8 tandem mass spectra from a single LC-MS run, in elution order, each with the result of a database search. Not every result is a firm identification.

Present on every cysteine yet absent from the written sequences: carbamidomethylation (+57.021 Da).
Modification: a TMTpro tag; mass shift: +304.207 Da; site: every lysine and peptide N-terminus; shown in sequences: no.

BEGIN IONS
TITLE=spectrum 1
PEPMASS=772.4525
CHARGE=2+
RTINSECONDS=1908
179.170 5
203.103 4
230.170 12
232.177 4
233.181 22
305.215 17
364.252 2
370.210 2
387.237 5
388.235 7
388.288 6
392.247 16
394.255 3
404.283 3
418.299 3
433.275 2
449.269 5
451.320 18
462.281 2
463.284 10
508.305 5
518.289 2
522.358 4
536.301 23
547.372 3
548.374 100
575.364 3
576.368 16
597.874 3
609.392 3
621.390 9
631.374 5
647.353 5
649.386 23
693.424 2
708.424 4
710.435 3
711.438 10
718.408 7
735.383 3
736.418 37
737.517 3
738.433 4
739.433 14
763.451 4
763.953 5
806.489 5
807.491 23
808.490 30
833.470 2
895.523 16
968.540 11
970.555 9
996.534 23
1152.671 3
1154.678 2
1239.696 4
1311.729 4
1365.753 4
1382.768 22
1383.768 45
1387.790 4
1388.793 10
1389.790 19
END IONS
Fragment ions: y2 (548.37); b5 (736.42); y4 (808.49); b7 (996.53); b4 (649.39); b3 (536.30); y1 (451.32); cleaved tag (305.22); y5 (895.52); b1 (392.25); a7 (968.54); y3 (711.44); a4 (621.39); b5-H2O (718.41); b2 (449.27); a3 (508.31); p-H2O^2+ isotope (763.95); b4-H2O (631.37); p-H2O^2+ (763.45); a5 (708.42); y8 (1152.67); b3-H2O (518.29); b6 (833.47); y3-H2O (693.42); a1 (364.25)
ID: SGSISPYPK (99%)
Chemical formula: C58[13C]14H116N12[15N]4O20; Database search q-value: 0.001; Observed mass: 1542.890 Da; Cleavage: one end was not made by the enzyme

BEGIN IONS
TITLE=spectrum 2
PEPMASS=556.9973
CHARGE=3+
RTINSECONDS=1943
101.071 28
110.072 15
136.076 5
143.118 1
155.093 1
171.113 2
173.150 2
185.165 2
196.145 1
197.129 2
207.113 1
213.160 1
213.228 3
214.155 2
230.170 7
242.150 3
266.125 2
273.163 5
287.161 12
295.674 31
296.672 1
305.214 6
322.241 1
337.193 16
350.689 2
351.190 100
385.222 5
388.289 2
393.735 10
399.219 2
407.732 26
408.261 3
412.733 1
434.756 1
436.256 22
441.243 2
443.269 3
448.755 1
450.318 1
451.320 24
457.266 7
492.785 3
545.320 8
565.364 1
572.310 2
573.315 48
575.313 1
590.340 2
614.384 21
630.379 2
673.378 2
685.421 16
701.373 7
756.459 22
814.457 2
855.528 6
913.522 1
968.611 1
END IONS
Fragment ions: b3^2+ (351.19); b2 (573.32); imm(Q) (101.07); b4^2+ (407.73); y1 (451.32); y4 (756.46); b1 (436.26); y2 (614.38); y3 (685.42); imm(H) (110.07); b2^2+ (287.16); a2 (545.32); b3 (701.37); b5^2+ (457.27); cleaved tag (305.21); y5 (855.53); imm(Y) (136.08); internal QL (242.15); a1 (408.26); b6^2+ (492.79); internal QL-CO (214.16); b4 (814.46); b4-NH3^2+ (399.22); internal HQ (266.13); internal LV-CO (185.17); internal VA (171.11); a3 (673.38); internal LV (213.16); internal VA-CO (143.12); y6 (968.61); b5-NH3^2+ (448.76); b5 (913.52)
ID: MHQLVAAYK (99%)
Chemical formula: C64[13C]14H127N15[15N]4O18S; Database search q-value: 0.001; Observed mass: 1667.970 Da; Cleavage: one end was not made by the enzyme

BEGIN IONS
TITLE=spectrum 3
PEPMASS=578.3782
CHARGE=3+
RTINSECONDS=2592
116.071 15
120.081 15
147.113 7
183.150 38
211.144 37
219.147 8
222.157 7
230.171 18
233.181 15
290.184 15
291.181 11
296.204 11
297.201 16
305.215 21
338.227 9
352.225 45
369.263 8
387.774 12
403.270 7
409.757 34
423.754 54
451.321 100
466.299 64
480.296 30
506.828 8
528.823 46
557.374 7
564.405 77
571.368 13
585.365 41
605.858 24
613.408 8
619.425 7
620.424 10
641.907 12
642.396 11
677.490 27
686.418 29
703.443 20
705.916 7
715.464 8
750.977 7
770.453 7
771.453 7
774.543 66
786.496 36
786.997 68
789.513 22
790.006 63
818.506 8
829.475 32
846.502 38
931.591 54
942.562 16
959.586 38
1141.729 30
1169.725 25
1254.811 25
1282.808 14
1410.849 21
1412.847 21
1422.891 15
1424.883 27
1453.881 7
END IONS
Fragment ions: y1 (451.32); y2 (564.41); y4 (774.54); a5 (931.59); b4^2+ (423.75); b6^2+ (528.82); b3^2+ (352.23); b7^2+ (585.37); b4 (846.50); internal IP-CO (183.15); b5 (959.59); internal IP (211.14); b4-NH3 (829.48); a7 (1141.73); b5^2+ (480.30); b3-NH3 (686.42); y3 (677.49); y8-H2O (1254.81); b7 (1169.73); cleaved tag (305.22); b3 (703.44); b5-NH3 (942.56); b8 (1282.81); y7-H2O^2+ (571.37); b8^2+ (641.91); y4^2+ (387.77); a4 (818.51); b2-NH3 (557.37)
ID: RLEE[Methyl]IPLIK (90%)
Chemical formula: C68[13C]14H143N15[15N]4O20; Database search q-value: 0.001; Observed mass: 1732.113 Da

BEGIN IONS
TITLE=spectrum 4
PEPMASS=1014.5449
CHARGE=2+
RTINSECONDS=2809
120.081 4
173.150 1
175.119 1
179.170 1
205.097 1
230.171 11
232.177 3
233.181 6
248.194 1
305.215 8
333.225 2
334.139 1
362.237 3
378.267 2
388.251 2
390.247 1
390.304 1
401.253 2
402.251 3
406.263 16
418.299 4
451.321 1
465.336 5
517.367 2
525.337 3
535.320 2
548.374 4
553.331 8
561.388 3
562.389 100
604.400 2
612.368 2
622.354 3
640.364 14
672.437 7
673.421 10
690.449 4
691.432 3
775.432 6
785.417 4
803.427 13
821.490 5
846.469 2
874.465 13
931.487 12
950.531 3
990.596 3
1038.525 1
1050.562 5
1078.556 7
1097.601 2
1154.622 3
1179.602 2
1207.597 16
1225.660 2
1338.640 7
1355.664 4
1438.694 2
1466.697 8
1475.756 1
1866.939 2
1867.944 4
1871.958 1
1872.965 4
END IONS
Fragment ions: no ion series assigned
ID: unassigned
Observed mass: 2027.075 Da

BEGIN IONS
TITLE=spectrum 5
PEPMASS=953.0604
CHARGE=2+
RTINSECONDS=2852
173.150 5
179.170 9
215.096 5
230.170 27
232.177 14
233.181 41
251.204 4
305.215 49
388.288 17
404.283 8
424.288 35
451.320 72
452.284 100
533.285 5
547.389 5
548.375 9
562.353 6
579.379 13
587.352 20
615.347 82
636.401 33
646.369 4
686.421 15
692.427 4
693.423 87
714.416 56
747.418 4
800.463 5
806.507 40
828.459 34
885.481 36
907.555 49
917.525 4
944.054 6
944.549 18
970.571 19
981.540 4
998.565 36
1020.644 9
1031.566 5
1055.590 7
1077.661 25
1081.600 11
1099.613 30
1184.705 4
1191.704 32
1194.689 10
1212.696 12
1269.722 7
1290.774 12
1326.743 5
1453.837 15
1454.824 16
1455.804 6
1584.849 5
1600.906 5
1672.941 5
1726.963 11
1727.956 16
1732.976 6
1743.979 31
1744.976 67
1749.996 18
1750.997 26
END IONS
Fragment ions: b1 (452.28); y4 (693.42); b2 (615.35); y1 (451.32); b3 (714.42); cleaved tag (305.22); y6 (907.56); y5 (806.51); b6 (998.57); b5 (885.48); a1 (424.29); b4 (828.46); y3 (636.40); y9 (1191.70); b7 (1099.61); y8 (1077.66); a2 (587.35); a6 (970.57); p-NH3^2+ (944.55); a3 (686.42); y11 (1453.84); y2 (579.38); b8 (1212.70); y10 (1290.77); b7-H2O (1081.60); b8-H2O (1194.69); y7 (1020.64); b9 (1269.72); p-H2O^2+ (944.05); y2-NH3 (562.35); b10 (1326.74); a4 (800.46); b6-NH3 (981.54); a8 (1184.71)
ID: FYVNGLTLGGQK (99%)
Chemical formula: C76[13C]14H143N17[15N]4O23; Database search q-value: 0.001; Observed mass: 1904.106 Da; Cleavage: one end was not made by the enzyme

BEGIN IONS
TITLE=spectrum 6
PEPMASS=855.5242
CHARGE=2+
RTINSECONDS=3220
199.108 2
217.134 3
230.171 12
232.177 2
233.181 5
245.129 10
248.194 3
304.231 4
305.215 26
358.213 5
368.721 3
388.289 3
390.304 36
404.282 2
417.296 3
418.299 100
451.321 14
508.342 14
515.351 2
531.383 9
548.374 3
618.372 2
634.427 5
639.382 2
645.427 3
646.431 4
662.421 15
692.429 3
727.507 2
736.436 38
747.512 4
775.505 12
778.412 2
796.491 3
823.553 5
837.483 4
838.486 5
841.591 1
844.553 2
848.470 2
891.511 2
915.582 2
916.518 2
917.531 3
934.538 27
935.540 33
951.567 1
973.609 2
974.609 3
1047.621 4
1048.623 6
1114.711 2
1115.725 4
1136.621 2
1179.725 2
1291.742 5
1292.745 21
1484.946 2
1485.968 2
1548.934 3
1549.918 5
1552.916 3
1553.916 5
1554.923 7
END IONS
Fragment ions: b1 (418.30); y4 (736.44); a1 (390.30); y6 isotope (935.54); y6 (934.54); cleaved tag (305.22); y9 isotope (1292.75); b3 (662.42); y2 (508.34); y1 (451.32); b4 (775.51); internal PF (245.13); y7 isotope (1048.62); y9 (1291.74); a3 (634.43); internal PFL (358.21); y5 isotope (838.49); y5 (837.48); a4 (747.51); y7 (1047.62); internal PF-CO (217.13); b6 isotope (974.61); y3 (639.38); b6 (973.61); b2 (515.35); y6-H2O (916.52); internal PT (199.11)
ID: LPFLPTPMGK picked at isotope +1 (99%)
Chemical formula: C69[13C]14H135N13[15N]4O18S; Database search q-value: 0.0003; Observed mass: 1709.034 Da (M+1 peak)

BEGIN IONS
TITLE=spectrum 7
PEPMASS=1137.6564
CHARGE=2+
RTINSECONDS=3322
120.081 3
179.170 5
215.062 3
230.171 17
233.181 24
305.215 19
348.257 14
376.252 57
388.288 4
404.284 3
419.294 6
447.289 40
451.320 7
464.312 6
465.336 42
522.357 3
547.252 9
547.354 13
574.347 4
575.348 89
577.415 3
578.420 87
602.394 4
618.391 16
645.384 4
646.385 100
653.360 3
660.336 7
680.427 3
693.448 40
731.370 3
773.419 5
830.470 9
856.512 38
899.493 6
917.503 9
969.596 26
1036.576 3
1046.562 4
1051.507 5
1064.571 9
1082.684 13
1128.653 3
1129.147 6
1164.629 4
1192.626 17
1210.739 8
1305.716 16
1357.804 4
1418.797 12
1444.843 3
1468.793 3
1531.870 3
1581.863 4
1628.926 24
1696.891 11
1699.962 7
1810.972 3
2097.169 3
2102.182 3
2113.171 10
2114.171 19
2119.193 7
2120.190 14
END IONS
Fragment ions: no ion series assigned
ID: no reliable match
Observed mass: 2273.298 Da

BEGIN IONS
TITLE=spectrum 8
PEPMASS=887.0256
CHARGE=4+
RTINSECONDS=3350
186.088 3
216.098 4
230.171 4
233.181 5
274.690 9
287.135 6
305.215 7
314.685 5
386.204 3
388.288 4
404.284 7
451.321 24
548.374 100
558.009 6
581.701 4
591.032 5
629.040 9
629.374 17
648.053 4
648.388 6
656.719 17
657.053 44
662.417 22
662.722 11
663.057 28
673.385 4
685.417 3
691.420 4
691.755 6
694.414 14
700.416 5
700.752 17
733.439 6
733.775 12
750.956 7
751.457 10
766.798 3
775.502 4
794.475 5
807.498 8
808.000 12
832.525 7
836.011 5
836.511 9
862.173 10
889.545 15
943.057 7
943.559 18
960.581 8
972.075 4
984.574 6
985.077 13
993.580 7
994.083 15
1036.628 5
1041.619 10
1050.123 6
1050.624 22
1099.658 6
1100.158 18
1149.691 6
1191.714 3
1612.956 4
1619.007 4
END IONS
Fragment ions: y2 (548.37); b15^3+ isotope (663.06); y1 (451.32); b16^2+ isotope (1050.62); y3 (662.42); y7-NH3 (943.56); b17^2+ isotope (1100.16); b14^3+ isotope (629.37); b16^3+ isotope (700.75); y6 (889.55); b15^2+ isotope (994.08); b9^2+ (694.41); b15-H2O^2+ isotope (985.08); b11^2+ isotope (808.00); b17^3+ isotope (733.78); b15^3+ (662.72); b16-NH3^2+ (1041.62); b10^2+ isotope (751.46); b14^3+ (629.04); b12^2+ isotope (836.51); y2^2+ (274.69); y7 (960.58); b11^2+ (807.50); b1 (404.28); b14^2+ (943.06); b10^2+ (750.96); b15^2+ (993.58); y5 (832.53); cleaved tag (305.22); b16^2+ (1050.12); internal TNA (287.14); b15-H2O^2+ (984.57); b17^3+ (733.44); b17^2+ (1099.66); b16^3+ (700.42); b12^2+ (836.01); internal TN (216.10); y4 (775.50); internal VTNA (386.20); internal NA (186.09)
ID: VTFPVRVFHLLGVDTLVVTNAAGGLNPK picked at isotope +2 (95%)
Chemical formula: C152[13C]14H270N38[15N]4O42; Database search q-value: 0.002; Observed mass: 3544.073 Da (M+2 peak)

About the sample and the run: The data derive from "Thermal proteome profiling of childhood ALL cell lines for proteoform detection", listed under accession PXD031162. Sample source (organism): Homo sapiens. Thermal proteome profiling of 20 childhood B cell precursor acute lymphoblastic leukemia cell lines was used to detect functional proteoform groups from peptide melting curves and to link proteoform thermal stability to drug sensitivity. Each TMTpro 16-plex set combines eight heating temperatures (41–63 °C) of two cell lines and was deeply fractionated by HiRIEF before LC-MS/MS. Sample conditions: material: cells; health: childhood B cell precursor acute lymphoblastic leukemia; extract: soluble protein after heat treatment; fraction: 56. The proteins had been digested by trypsin. Spectra were recorded on Q Exactive HF using HCD fragmentation.